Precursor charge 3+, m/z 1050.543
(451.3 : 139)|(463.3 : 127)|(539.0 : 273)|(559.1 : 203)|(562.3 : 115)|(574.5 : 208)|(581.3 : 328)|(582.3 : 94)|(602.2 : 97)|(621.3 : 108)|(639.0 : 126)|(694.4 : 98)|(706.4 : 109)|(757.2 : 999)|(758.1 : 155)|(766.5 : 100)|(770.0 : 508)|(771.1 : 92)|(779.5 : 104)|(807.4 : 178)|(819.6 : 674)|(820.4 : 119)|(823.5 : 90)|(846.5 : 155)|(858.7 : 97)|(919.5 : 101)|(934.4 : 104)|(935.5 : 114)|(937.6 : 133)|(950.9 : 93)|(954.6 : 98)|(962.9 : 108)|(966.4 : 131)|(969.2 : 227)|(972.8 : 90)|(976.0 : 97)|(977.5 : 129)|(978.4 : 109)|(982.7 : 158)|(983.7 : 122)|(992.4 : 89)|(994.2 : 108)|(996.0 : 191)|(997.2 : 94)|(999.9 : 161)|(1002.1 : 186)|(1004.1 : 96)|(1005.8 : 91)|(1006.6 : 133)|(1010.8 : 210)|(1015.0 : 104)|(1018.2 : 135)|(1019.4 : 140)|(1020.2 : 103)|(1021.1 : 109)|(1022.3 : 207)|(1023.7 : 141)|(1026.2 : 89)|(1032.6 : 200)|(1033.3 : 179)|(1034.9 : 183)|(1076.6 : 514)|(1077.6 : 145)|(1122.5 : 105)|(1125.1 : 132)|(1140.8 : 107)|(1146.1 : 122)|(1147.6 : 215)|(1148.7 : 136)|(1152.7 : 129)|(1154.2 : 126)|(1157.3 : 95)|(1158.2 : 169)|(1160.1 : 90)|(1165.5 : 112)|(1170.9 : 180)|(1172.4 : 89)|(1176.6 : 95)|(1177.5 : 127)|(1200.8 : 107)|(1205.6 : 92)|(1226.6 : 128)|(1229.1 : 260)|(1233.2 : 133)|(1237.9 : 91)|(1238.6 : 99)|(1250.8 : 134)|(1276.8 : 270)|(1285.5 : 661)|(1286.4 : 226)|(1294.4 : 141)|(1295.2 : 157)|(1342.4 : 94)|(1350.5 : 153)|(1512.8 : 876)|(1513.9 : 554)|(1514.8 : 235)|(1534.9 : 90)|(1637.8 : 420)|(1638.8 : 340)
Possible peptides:
#1 (tmtpro)-SNDPQMVAEN(deam)FVPPLLDAVLIDYQR - 85%
Elemental formula: C135[13C]7H222N32[15N]2O44S | Monoisotopic mass: 3148.6075 Da | Intensity explained: 43% | Bond coverage: 11 of 24 | Protein's organism: Homo sapiens | Measured neutral mass: 3148.607 Da
Explained peaks: 581.3 is y4, 582.3 is y4 isotope, 621.3 is b3, 694.4 is y5, 757.2 is y13++, 770.0 is b11++, 807.4 is y6, 819.6 is b12++, 846.5 is b5, 937.6 is y16++, 977.5 is y8 or b6, 1002.1 is y17++, 1076.6 is b7, 1077.6 is b7 isotope, 1147.6 is b8, 1148.7 is b8 isotope, 1152.7 is y20++, 1205.6 is y10, 1285.5 is b21++, 1512.8 is y13, 1513.9 is y13 isotope, 1637.8 is b12, 1638.8 is b12 isotope

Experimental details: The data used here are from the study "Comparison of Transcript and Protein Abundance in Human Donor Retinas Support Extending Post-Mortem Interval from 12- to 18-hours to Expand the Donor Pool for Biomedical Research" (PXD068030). Taxonomy: Homo sapiens. Experimental condition: material: retina (macular punch inferior to fovea); mixed in multiplex: post-mortem interval 12 h and 18 h, 7 donors; fraction: high pH fraction 26% acetonitrile. The proteins had been digested by trypsin. Recorded with CID fragmentation (instrument: Orbitrap Eclipse). MS2 resolution: low (0.5 m/z tolerance).